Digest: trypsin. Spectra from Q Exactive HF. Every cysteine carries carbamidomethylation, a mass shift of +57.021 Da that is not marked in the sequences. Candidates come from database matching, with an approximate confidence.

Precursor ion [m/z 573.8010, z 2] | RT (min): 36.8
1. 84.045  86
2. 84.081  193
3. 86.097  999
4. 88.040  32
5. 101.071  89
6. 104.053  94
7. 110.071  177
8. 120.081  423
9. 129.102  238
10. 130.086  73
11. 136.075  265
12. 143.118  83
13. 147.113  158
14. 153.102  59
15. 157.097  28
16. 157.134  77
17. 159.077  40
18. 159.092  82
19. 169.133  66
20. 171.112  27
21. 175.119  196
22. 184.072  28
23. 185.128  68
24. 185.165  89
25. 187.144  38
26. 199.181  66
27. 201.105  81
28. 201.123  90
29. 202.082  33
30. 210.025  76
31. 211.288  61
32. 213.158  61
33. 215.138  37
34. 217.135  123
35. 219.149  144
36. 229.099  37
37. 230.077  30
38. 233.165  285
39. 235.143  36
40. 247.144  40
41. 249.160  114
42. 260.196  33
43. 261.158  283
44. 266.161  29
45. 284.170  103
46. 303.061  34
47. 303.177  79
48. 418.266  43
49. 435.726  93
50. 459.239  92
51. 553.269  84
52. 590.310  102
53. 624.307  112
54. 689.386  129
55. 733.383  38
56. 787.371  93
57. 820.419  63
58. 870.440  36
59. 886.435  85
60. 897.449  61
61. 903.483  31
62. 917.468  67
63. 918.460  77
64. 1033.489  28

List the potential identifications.
LFVYAGPDHK
Confidence in the match: 99%

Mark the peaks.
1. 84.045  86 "unassigned"
2. 84.081  193 "immonium K-NH3"
3. 86.097  999 "immonium L/I"
4. 88.040  32 "immonium D"
5. 101.071  89 "unassigned"
6. 104.053  94 "unassigned"
7. 110.071  177 "immonium H"
8. 120.081  423 "immonium F"
9. 129.102  238 "y1-H2O"
10. 130.086  73 "y1-NH3"
11. 136.075  265 "immonium Y"
12. 143.118  83 "unassigned"
13. 147.113  158 "y1"
14. 153.102  59 "unassigned"
15. 157.097  28 "unassigned"
16. 157.134  77 "unassigned"
17. 159.077  40 "unassigned"
18. 159.092  82 "unassigned"
19. 169.133  66 "unassigned"
20. 171.112  27 "unassigned"
21. 175.119  196 "unassigned"
22. 184.072  28 "unassigned"
23. 185.128  68 "unassigned"
24. 185.165  89 "unassigned"
25. 187.144  38 "unassigned"
26. 199.181  66 "unassigned"
27. 201.105  81 "unassigned"
28. 201.123  90 "unassigned"
29. 202.082  33 "unassigned"
30. 210.025  76 "unassigned"
31. 211.288  61 "unassigned"
32. 213.158  61 "unassigned"
33. 215.138  37 "unassigned"
34. 217.135  123 "unassigned"
35. 219.149  144 "int. FV-CO"
36. 229.099  37 "unassigned"
37. 230.077  30 "unassigned"
38. 233.165  285 "a2"
39. 235.143  36 "unassigned"
40. 247.144  40 "int. FV"
41. 249.160  114 "unassigned"
42. 260.196  33 "unassigned"
43. 261.158  283 "b2"
44. 266.161  29 "y2-H2O"
45. 284.170  103 "y2"
46. 303.061  34 "unassigned"
47. 303.177  79 "unassigned"
48. 418.266  43 "unassigned"
49. 435.726  93 "unassigned"
50. 459.239  92 "unassigned"
51. 553.269  84 "y5"
52. 590.310  102 "unassigned"
53. 624.307  112 "y6"
54. 689.386  129 "unassigned"
55. 733.383  38 "unassigned"
56. 787.371  93 "y7"
57. 820.419  63 "unassigned"
58. 870.440  36 "unassigned"
59. 886.435  85 "y8"
60. 897.449  61 "unassigned"
61. 903.483  31 "unassigned"
62. 917.468  67 "unassigned"
63. 918.460  77 "unassigned"
64. 1033.489  28 "unassigned"

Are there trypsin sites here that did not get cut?
Zero.

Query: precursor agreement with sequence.
Calculated m/z: 573.8007; error: +0.4 ppm.

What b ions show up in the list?
b2.

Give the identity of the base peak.
The peak at m/z 86.097 belongs to immonium L/I, i.e. the immonium ion of leucine or isoleucine.